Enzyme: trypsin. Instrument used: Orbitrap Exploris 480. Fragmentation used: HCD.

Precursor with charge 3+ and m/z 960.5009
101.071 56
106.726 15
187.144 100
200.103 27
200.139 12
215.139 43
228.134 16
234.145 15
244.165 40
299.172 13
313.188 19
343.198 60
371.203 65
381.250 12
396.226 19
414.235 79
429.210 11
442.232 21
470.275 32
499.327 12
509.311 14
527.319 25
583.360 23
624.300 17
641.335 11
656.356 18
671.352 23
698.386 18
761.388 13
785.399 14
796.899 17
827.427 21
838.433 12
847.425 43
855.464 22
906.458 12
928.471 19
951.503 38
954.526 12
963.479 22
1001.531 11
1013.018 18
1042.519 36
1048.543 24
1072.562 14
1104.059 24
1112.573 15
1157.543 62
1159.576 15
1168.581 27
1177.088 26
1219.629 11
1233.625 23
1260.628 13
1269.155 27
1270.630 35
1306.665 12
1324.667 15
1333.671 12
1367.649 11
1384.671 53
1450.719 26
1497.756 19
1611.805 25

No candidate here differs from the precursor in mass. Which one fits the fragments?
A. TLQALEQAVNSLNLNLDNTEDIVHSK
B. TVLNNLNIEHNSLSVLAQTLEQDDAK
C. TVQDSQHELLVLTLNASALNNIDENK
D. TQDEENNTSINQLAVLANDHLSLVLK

TLQALEQAVNSLNLNLDNTEDIVHSK, labeled A. Matches among the b and y ions: 28 for A, 0 for B, 0 for C and 0 for D.

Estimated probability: 99%
Matched peaks: 101.071 immonium Q | 187.144 a2 | 200.103 internal-QA | 200.139 internal-LN-CO | 215.139 b2 | 228.134 internal-LN | 234.145 y2 | 299.172 internal-QAV | 313.188 internal-LQA | 343.198 b3 | 371.203 y3 | 396.226 b4-H2O | 414.235 b4 | 429.210 internal-NSLN | 442.232 internal-QALE | 470.275 y4 | 499.327 a5 | 509.311 b5-H2O | 527.319 b5 | 583.360 y5 | 656.356 b6 | 698.386 y6 | 827.427 y7 | 838.433 b8-NH3 | 855.464 b8 | 906.458 y16++ | 928.471 y8 | 954.526 b9 | 963.479 y17++ | 1013.018 y18++ | 1042.519 y9 | 1048.543 y19++ | 1104.059 y20-NH3++ | 1112.573 y20++ | 1157.543 y10 | 1168.581 y21-NH3++ | 1177.088 y21++ | 1233.625 y22++ | 1260.628 y23-NH3++ | 1269.155 y23++ | 1270.630 y11 | 1324.667 y24-NH3++ | 1367.649 y12-NH3 | 1384.671 y12 | 1497.756 y13 | 1611.805 y14